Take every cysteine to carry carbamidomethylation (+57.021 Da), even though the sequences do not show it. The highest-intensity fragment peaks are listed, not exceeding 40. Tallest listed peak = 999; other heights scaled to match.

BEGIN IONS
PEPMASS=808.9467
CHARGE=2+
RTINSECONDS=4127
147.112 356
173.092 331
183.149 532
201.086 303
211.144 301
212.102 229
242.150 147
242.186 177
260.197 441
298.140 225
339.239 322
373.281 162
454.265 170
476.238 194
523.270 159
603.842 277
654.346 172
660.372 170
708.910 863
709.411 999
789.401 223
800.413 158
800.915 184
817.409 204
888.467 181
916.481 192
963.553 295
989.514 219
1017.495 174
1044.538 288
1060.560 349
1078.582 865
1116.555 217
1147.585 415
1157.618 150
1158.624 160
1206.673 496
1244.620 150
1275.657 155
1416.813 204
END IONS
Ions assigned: 147.112 [y1], 173.092 [a2], 183.149 [int PL-CO], 201.086 [b2], 211.144 [int PL], 242.150 [int QI], 242.186 [y2-H2O], 260.197 [y2], 298.140 [b3], 339.239 [int PLK], 373.281 [y3], 454.265 [int PLKD], 603.842 [y10++], 654.346 [b6], 708.910 [y12++], 709.411 [y12++ isotope], 963.553 [y8], 1017.495 [b9], 1060.560 [y9-H2O], 1078.582 [y9], 1116.555 [b10], 1206.673 [y10], 1244.620 [b11], 1416.813 [y12]
Peptide: AEPLKDEAYVQILK
Match confidence: confident
Calculated mass: 1615.8821 Da
Backbone bonds with an ion: 10 of 13
Organism: Homo sapiens

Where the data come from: Species of origin: Homo sapiens. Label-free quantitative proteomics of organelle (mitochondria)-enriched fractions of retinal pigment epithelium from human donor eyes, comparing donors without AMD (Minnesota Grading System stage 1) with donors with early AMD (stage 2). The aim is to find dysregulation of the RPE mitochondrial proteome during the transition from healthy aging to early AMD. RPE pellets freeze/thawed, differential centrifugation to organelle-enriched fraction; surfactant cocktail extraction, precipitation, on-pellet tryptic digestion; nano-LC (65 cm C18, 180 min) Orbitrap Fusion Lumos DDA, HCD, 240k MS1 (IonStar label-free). The digesting enzyme was trypsin. Mass spectrometer: Orbitrap Fusion Lumos.